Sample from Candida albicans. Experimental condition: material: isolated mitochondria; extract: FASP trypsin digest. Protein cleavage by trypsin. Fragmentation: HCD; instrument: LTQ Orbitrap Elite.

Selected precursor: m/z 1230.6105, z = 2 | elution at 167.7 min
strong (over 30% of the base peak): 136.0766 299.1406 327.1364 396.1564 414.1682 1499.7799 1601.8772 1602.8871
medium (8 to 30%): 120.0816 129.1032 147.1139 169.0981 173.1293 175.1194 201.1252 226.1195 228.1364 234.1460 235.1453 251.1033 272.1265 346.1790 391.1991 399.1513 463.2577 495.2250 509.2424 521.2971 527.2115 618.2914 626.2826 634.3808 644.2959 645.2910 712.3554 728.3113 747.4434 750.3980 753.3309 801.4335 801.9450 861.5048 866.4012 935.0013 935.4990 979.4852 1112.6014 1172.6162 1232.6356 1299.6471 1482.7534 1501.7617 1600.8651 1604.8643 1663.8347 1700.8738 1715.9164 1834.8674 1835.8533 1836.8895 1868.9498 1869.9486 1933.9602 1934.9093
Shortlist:
  YYSIVGDYPGSSFYNLISTVSK	90%
Molecular formula: C115H166N24O36
Error: +6.8 ppm
Share of listed intensity explained: 48%
Cleavages seen: 9 of 21
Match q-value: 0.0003
Protein match: Yim1p (YIM1, Q5AHE9)
Position in protein: 264-285
Taxon: Candida albicans
Precursor neutral mass: 2459.206 Da
Assigned peaks: 147.1139 [y1] | 234.1460 [y2] | 521.2971 [y5] | 634.3808 [y6] | 861.5048 [y8] | 1499.7799 [y14] | 750.3980 [y14^2] | 1933.9602 [y18] | 327.1364 [b2] | 414.1682 [b3] | 129.1032 [y1-H2O] | 1482.7534 [y14-NH3] | 396.1564 [b3-H2O] | 509.2424 [b4-H2O] | 299.1406 [a2] | 173.1293 [SI-CO internal] | 201.1252 [SI internal] | 228.1364 [NL internal] | 251.1033 [YS internal] | 272.1265 [VGD internal] | 391.1991 [YNL internal] | 463.2577 [YSIV internal] | 120.0816 [immonium F] | 136.0766 [immonium Y]